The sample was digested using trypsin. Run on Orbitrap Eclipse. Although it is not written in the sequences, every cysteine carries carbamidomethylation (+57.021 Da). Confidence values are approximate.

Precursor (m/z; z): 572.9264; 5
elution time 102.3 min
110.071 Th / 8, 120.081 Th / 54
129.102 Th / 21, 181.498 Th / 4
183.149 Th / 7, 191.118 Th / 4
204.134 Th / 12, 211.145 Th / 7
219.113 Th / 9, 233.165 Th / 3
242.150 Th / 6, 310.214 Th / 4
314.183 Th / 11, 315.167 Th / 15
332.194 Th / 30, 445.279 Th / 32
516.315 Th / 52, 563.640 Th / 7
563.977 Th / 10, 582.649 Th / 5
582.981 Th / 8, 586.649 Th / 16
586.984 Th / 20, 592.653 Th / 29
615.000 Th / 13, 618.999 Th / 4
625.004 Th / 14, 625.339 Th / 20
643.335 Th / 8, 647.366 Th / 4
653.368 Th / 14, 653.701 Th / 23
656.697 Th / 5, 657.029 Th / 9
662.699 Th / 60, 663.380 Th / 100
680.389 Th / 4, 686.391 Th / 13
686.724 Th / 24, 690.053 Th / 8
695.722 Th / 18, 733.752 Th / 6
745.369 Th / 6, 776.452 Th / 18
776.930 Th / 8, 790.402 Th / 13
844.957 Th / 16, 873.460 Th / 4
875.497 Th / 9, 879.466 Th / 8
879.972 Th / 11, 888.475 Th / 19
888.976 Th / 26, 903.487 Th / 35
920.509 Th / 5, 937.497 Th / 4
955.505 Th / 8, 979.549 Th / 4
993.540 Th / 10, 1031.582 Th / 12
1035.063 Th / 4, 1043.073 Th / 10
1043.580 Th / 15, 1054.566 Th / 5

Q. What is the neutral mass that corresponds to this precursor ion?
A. 2859.596 Da = 5 × (m/z − 1.00728).

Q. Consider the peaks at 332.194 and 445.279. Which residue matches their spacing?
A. Gap: 113.085 | Match: leucine or isoleucine (L/I) | Residue mass: 113.084

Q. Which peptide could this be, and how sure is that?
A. QRPNFFIKPYIFHSPLVIFALQGK
Probability: 99%

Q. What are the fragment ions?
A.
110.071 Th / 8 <Imm-H>, 120.081 Th / 54 <Imm-F>
129.102 Th / 21 <y_1-H2O>, 181.498 Th / 4 <?>
183.149 Th / 7 <int(PL-CO)>, 191.118 Th / 4 <int(FA-CO)>
204.134 Th / 12 <y_2>, 211.145 Th / 7 <int(PL)>
219.113 Th / 9 <int(FA)>, 233.165 Th / 3 <?>
242.150 Th / 6 <int(LQ)>, 310.214 Th / 4 <int(PLV)>
314.183 Th / 11 <y_3-H2O>, 315.167 Th / 15 <y_3-NH3>
332.194 Th / 30 <y_3>, 445.279 Th / 32 <y_4>
516.315 Th / 52 <y_5>, 563.640 Th / 7 <b_13+++>
563.977 Th / 10 <b_13+++ M+1>, 582.649 Th / 5 <?>
582.981 Th / 8 <?>, 586.649 Th / 16 <?>
586.984 Th / 20 <?>, 592.653 Th / 29 <b_14+++>
615.000 Th / 13 <?>, 618.999 Th / 4 <?>
625.004 Th / 14 <b_15+++>, 625.339 Th / 20 <b_15+++ M+1>
643.335 Th / 8 <b_5>, 647.366 Th / 4 <?>
653.368 Th / 14 <?>, 653.701 Th / 23 <?>
656.697 Th / 5 <?>, 657.029 Th / 9 <?>
662.699 Th / 60 <b_16+++>, 663.380 Th / 100 <y_6>
680.389 Th / 4 <?>, 686.391 Th / 13 <?>
686.724 Th / 24 <?>, 690.053 Th / 8 <?>
695.722 Th / 18 <b_17+++>, 733.752 Th / 6 <?>
745.369 Th / 6 <int(PYIFHS)>, 776.452 Th / 18 <?>
776.930 Th / 8 <?>, 790.402 Th / 13 <b_6>
844.957 Th / 16 <b_13++>, 873.460 Th / 4 <?>
875.497 Th / 9 <a_7>, 879.466 Th / 8 <b_14-H2O++>
879.972 Th / 11 <b_14-NH3++>, 888.475 Th / 19 <b_14++>
888.976 Th / 26 <b_14++ M+1>, 903.487 Th / 35 <b_7>
920.509 Th / 5 <?>, 937.497 Th / 4 <?>
955.505 Th / 8 <?>, 979.549 Th / 4 <?>
993.540 Th / 10 <b_16++>, 1031.582 Th / 12 <b_8>
1035.063 Th / 4 <?>, 1043.073 Th / 10 <b_17++>
1043.580 Th / 15 <b_17++ M+1>, 1054.566 Th / 5 <?>

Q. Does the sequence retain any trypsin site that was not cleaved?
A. None.

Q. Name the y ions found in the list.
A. y2, y3, y4, y5 and y6.